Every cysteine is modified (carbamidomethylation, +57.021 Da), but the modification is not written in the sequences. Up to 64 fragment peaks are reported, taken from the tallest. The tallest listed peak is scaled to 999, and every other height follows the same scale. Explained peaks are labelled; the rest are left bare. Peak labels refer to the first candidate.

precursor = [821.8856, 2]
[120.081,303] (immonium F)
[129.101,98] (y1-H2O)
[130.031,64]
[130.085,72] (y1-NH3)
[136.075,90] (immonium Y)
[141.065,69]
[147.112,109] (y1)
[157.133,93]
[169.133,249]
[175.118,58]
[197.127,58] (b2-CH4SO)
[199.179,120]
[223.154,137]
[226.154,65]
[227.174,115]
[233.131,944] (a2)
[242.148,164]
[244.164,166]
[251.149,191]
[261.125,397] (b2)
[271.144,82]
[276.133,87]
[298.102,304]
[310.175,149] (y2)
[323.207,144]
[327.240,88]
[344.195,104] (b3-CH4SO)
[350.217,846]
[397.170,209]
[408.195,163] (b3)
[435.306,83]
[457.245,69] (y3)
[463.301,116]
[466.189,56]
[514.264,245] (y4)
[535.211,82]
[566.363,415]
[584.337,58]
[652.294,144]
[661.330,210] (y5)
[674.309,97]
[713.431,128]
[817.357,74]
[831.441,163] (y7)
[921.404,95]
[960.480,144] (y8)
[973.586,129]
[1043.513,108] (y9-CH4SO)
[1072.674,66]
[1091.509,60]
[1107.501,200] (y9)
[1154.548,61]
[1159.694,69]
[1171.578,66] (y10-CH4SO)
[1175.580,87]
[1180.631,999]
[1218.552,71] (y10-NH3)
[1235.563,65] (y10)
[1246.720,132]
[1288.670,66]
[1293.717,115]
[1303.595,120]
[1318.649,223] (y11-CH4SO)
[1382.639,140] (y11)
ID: M[+15.9949]IFQM[+15.9949]EGLFGFYK
Confidence: near certain
Runners-up: nothing close
PTMs: oxidation on M1 and oxidation on M5
Calculated monoisotopic mass: 1641.7571 Da
Error: -0.3 ppm
Explained intensity: 39%
Bond coverage: 10 of 12
Protein match: Mitochondrial 2-oxodicarboxylate carrier (SLC25A21, Q9BQT8)
Position in protein: 62-74
Organism: Homo sapiens
Order not shown by the fragments: M1-I2, G7-L8

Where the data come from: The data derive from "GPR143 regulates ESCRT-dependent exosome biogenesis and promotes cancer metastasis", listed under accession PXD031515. This sample is of Homo sapiens origin. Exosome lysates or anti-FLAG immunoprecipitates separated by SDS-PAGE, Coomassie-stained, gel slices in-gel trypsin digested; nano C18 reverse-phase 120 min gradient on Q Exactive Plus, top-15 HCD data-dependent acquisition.